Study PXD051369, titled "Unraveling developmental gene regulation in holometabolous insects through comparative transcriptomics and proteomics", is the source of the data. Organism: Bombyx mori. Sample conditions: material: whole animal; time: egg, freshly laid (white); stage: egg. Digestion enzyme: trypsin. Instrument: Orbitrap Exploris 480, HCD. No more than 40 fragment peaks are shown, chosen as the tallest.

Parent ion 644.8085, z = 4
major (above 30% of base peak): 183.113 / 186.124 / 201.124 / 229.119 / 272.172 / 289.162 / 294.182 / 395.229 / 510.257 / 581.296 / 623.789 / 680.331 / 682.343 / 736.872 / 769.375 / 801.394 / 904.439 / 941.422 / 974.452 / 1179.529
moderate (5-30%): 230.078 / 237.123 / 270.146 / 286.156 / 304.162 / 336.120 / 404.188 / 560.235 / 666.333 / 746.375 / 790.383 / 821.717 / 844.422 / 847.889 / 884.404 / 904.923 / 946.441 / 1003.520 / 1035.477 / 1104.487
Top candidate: LDNTK[Carbamidomethyl]GSSDDRIIYGDSTADTFK, probability 60%
Measured neutral mass: 2575.205 Da
Marked peaks:
mz,ion
581.296,y5
294.182,y2
974.452,y18^2+
395.229,y3
680.331,b12^2+
510.257,y4
682.343,y6
201.124,a2
623.789,b11^2+
769.375,y7
229.119,b2
736.872,b13^2+
941.422,y9
801.394,y14^2+
821.717,y22^3+
1104.487,y10
884.404,y8
230.078,int(DN)
336.120,int(YGD)